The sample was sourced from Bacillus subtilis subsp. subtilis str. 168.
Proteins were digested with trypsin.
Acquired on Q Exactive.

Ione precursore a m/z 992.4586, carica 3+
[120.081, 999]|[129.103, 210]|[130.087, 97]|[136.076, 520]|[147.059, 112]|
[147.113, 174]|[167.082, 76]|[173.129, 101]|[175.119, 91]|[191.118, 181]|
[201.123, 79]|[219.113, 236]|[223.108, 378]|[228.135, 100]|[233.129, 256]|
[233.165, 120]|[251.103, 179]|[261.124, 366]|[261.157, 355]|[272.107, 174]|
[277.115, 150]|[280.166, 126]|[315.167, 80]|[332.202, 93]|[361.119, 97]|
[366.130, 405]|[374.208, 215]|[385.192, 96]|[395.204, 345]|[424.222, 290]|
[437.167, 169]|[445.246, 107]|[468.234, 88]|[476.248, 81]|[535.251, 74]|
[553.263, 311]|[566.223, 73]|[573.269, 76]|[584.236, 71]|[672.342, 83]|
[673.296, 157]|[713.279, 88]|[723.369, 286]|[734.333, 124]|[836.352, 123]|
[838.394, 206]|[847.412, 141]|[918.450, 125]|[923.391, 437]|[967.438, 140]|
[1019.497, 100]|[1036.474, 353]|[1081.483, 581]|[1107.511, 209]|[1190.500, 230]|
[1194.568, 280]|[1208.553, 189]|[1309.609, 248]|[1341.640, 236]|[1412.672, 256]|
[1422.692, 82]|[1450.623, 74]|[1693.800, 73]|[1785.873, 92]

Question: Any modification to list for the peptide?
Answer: No modifications to list.

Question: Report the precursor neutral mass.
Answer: A neutral mass of 2974.354 Da follows from (m/z − 1.00728) × 3.

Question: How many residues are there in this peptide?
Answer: It contains 25 residues.

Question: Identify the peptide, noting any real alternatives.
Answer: SYDAFESINYPYIAFINEDGIEYNK
Certainty: very high, 99%

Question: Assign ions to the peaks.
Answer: 120.081 -> imm F, 129.103 -> y1-H2O, 130.087 -> y1-NH3, 136.076 -> imm Y, 147.113 -> y1, 173.129 -> int SI-CO, 191.118 -> int AF-CO, 201.123 -> int SI, 219.113 -> int AF, 223.108 -> a2, 228.135 -> int IN, 233.129 -> int YP-CO, 251.103 -> b2, 261.124 -> int YP, 261.157 -> y2, 315.167 -> int SIN, 366.130 -> b3, 374.208 -> int PYI, 424.222 -> y3, 437.167 -> b4, 445.246 -> int PYIA, 535.251 -> y4-H2O, 553.263 -> y4, 566.223 -> b5-H2O, 584.236 -> b5, 713.279 -> b6, 723.369 -> y6, 838.394 -> y7, 967.438 -> y8, 1081.483 -> y9, 1190.500 -> b10, 1194.568 -> y10, 1341.640 -> y11, 1412.672 -> y12, 1450.623 -> b12, 1785.873 -> y15

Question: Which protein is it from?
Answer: L-asparaginase 1 (ansA, P26900), residues 161 to 185.

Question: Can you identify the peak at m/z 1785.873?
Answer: Assignment for m/z 1785.873: y15, i.e. the last 15 residues (PYIAFINEDGIEYNK), charge 1+.